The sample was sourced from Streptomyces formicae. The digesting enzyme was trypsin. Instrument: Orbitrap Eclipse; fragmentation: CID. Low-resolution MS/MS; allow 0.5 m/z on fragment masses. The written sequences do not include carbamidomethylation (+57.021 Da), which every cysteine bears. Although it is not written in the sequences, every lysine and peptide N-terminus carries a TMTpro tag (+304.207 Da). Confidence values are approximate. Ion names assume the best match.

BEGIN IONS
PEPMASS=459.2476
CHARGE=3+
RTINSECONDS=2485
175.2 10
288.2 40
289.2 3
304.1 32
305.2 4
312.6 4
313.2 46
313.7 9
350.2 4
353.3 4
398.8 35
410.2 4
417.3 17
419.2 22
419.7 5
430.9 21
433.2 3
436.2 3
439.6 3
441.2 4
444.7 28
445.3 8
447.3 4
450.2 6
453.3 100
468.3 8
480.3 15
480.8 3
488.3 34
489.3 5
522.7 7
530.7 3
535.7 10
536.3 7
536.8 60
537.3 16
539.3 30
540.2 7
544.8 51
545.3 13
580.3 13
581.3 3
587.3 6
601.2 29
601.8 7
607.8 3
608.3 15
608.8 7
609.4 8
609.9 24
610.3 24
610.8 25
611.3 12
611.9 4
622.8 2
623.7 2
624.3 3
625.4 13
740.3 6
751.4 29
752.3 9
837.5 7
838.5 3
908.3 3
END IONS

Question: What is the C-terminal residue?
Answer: Arginine, i.e. R.

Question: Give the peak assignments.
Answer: 175.2 is y1 +R | 288.2 is y2 +I | 417.3 is y3 +E | 488.3 is y4 +A | 625.4 is y5 +H | 313.2 is y5^2 | 740.3 is y6 +D | 837.5 is y7 +P | 419.2 is y7^2 | 468.3 is b1 +Y | 539.3 is b2 +A | 751.4 is b4 +PD | 444.7 is b5^2 +H | 480.3 is b6^2 +A | 544.8 is b7^2 +E | 601.2 is b8^2 +I | 535.7 is b7-18^2 | 608.3 is y5-17 or a3 | 453.3 is prec-18^3 | 489.3 is y4 M+1 | 540.2 is b2 M+1 | 752.3 is b4 M+1 | 838.5 is y7 M+1

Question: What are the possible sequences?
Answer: YAPDHAEIR [firm, 99%]

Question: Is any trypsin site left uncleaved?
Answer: No, none.

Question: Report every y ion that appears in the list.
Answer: y1, y2, y3, y4, y5, y6 and y7.

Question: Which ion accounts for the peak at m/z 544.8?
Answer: The peak at m/z 544.8 belongs to b7^2, i.e. the first 7 residues (YAPDHAE), charge 2+.